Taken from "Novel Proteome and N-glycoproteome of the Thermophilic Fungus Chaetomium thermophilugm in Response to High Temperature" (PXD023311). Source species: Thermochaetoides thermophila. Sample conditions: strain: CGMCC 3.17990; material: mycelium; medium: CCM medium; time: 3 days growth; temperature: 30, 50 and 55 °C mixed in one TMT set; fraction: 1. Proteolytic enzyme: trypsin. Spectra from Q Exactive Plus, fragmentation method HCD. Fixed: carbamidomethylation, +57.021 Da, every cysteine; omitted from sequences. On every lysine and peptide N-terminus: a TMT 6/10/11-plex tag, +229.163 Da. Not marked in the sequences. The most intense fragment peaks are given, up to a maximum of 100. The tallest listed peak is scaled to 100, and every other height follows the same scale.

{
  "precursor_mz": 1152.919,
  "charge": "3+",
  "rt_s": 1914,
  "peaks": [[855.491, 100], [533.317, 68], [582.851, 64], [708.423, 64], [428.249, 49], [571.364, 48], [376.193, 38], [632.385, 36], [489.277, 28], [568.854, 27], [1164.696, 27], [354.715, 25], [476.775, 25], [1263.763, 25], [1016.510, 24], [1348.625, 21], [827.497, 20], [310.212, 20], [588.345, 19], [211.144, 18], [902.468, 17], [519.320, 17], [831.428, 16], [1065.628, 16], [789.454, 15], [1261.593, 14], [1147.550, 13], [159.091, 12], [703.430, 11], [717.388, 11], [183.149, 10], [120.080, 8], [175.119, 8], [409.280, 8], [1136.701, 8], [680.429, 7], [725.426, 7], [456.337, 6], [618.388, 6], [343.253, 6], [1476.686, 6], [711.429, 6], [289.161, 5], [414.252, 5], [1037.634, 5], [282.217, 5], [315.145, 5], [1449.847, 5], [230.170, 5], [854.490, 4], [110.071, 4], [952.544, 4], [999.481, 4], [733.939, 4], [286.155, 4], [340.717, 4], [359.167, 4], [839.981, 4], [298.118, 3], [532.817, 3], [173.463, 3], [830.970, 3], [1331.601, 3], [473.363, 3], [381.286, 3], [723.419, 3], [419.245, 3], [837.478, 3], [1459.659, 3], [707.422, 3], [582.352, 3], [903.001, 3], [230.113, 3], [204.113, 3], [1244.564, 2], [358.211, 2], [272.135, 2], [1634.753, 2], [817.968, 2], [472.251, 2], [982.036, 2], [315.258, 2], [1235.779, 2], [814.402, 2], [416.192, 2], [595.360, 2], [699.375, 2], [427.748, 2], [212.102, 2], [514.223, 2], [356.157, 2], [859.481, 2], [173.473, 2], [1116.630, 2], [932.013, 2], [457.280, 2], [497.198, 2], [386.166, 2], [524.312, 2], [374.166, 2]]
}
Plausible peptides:
* LIDHFPLVVWQTGSGTQSNMNANEVISNR - firm, 99%
Modified residues: only the fixed ones; Monoisotopic mass: 3455.7459 Da; Explained intensity: 88%; Cleavages seen: 26 of 28; From protein: fumarate hydratase (CTHT_0012530, G0S168); Residues: 160-188; Order not shown by the fragments: G13-S14, G15-T16
Matched peaks:
ion	m/z
y1	175.119
y2	289.161
y3	376.193
y4	489.277
y5	588.345
y6	717.388
y7	831.428
y8	902.468
y9	1016.510
y10	1147.550
y11	1261.593
y12	1348.625
y13	1476.686
y15	1634.753
b1	343.253
b2	456.337
b3	571.364
b4	708.423
b4^2+	354.715
b5	855.491
b5^2+	428.249
b6	952.544
b6^2+	476.775
b7	1065.628
b7^2+	533.317
b8	1164.696
b8^2+	582.851
b9	1263.763
b9^2+	632.385
b10	1449.847
b10^2+	725.426
b11^2+	789.454
b12^2+	839.981
y2-NH3	272.135
y3-NH3	359.167
y4-NH3	472.251
y6-H2O	699.375
y7-NH3	814.402
y9-NH3	999.481
y11-NH3	1244.564
y12-NH3	1331.601
y13-NH3	1459.659
b5-H2O	837.478
b5-H2O^2+	419.245
b7-H2O^2+	524.312
b12-H2O^2+	830.970
b13-H2O^2+	859.481
b14-H2O^2+	903.001
b16-H2O^2+	982.036
a1	315.258
a4	680.429
a5	827.497
a7	1037.634
a8	1136.701
int(PL-CO)	183.149
int(PL)	211.144
int(QT-H2O)	212.102
int(QT)	230.113
int(VW)	286.155
int(PLV)	310.212
int(WQ)	315.145
int(FPL)	358.211
int(QTGS)	374.166
int(PLVV)	409.280
int(WQT)	416.192
int(FPLV)	457.280
int(PLVVW)	595.360
int(PLVVWQ)	723.419
immonium H	110.071
immonium F	120.080
immonium W	159.091
tag ion	230.170